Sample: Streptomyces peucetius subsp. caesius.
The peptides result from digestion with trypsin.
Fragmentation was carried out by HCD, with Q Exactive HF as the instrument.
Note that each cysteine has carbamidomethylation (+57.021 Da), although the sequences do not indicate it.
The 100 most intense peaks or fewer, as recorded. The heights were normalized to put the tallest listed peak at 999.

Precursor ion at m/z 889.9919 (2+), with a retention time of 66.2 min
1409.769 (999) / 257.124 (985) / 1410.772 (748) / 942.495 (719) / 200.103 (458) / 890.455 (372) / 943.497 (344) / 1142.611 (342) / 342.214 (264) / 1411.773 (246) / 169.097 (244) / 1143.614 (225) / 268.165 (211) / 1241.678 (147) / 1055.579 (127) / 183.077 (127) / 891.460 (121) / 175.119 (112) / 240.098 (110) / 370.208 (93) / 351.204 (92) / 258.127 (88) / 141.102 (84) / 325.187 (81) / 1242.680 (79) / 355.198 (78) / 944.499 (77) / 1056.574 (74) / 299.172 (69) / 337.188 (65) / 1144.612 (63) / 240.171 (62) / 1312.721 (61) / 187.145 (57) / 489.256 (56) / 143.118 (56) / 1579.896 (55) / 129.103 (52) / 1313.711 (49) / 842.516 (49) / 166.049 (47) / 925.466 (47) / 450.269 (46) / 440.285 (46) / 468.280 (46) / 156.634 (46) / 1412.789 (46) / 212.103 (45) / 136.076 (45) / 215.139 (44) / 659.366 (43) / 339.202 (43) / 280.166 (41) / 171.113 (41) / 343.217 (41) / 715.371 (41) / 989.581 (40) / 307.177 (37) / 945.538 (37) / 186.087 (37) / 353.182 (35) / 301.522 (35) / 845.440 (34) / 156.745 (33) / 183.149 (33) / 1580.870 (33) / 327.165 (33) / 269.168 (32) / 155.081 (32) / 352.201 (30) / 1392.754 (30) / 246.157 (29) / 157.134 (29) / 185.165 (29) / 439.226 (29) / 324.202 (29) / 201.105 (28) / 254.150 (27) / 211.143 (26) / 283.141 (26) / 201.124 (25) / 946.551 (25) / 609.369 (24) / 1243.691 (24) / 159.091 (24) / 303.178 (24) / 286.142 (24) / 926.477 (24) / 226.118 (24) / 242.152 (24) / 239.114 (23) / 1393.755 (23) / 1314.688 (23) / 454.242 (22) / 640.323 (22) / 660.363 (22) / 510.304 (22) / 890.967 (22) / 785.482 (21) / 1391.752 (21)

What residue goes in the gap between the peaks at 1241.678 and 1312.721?
The spacing of 71.043 matches alanine (A), whose residue mass is 71.037.

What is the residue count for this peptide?
It has 16 residues.

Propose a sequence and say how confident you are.
AQGLPAVSLPWGLWQR
Estimated confidence: near certain

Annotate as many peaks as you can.
int. PA-28 = 141.102, int. GL-28 = 143.118, immonium W = 159.091, int. PA = 169.097, int. GL = 171.113, y1 = 175.119, b2-17 = 183.077, int. LP-28 = 183.149, int. QG = 186.087, b2 = 200.103, b2 M+1 = 201.105, int. SL = 201.124, int. LP = 211.143, b3-18 = 239.114, b3-17 = 240.098, b3 = 257.124, b3 M+1 = 258.127, int. GLP = 268.165, int. GLP M+1 = 269.168, int. QGL = 299.172, y2 = 303.178, int. GLPA = 339.202, a4 = 342.214, a4 M+1 = 343.217, b4-18 = 352.201, b4-17 = 353.182, int. PAVS = 355.198, b4 = 370.208, int. LPWG = 454.242, int. PAVSL = 468.280, y3 = 489.256, int. PWGLW = 640.323, y5 = 659.366, y5 M+1 = 660.363, y6 = 845.440, y7-17 = 925.466, y7-17 M+1 = 926.477, y7 = 942.495, y7 M+1 = 943.497, y7 M+2 = 944.499, y8 = 1055.579, y8 M+1 = 1056.574, y9 = 1142.611, y9 M+1 = 1143.614, y9 M+2 = 1144.612, y10 = 1241.678, y10 M+1 = 1242.680, y10 M+2 = 1243.691, y11 = 1312.721, y12-18 = 1391.752, y12-17 = 1392.754, y12-17 M+1 = 1393.755, y12 = 1409.769, y12 M+1 = 1410.772, y12 M+2 = 1411.773

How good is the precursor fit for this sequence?
The deviation from the calculated m/z of 889.9887 is +3.6 ppm.

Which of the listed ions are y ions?
y1, y2, y3, y5, y6, y7, y8, y9, y10, y11 and y12.

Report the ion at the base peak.
The ion at m/z 1409.769 is y12, corresponding to the last 12 residues (PAVSLPWGLWQR), charge 1+.

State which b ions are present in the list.
b2, b3 and b4.